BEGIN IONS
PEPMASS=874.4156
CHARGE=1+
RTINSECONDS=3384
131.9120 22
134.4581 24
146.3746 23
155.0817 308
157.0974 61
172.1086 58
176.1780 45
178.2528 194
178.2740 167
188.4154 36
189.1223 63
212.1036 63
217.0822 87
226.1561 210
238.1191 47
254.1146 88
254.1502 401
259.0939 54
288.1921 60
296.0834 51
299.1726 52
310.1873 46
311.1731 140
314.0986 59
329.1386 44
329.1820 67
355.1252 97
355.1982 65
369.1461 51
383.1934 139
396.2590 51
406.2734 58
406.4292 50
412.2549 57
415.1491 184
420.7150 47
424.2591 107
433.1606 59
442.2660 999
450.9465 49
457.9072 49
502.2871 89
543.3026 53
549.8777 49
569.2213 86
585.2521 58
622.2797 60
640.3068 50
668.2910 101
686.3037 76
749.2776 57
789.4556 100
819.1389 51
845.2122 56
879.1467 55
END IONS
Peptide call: ESDTPGVGL, probability 0.98
Formula: C36H59N9O16; Mass error: +0.4 ppm; Share of listed intensity explained: 42%; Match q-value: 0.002; Protein: Puratrophin-1 (PLEKHG4, Q58EX7); Location: 119-127; Protein's organism: Homo sapiens; Order not fixed by the main ion series: E1-S2, D3-T4, P5-G6, G8-L9
Fragment assignments: 189.1223 -> y2 | 288.1921 -> y3 | 442.2660 -> y5 | 217.0822 -> b2 | 433.1606 -> b4 | 686.3037 -> b7 | 415.1491 -> b4-H2O | 569.2213 -> b6-H2O | 668.2910 -> b7-H2O | 254.1502 -> int. PGV | 311.1731 -> int. PGVG | 355.1982 -> int. TPGV

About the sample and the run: The sample is from Homo sapiens. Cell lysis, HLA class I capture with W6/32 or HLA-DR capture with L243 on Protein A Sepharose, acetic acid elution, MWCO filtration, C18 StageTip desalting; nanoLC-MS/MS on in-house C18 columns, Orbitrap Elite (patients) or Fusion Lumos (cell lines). Recorded for this sample: clinical group: acute myeloid leukemia; extract: HLA-bound peptides (immunoprecipitation). Digestion enzyme: none used. The fragmentation method was HCD.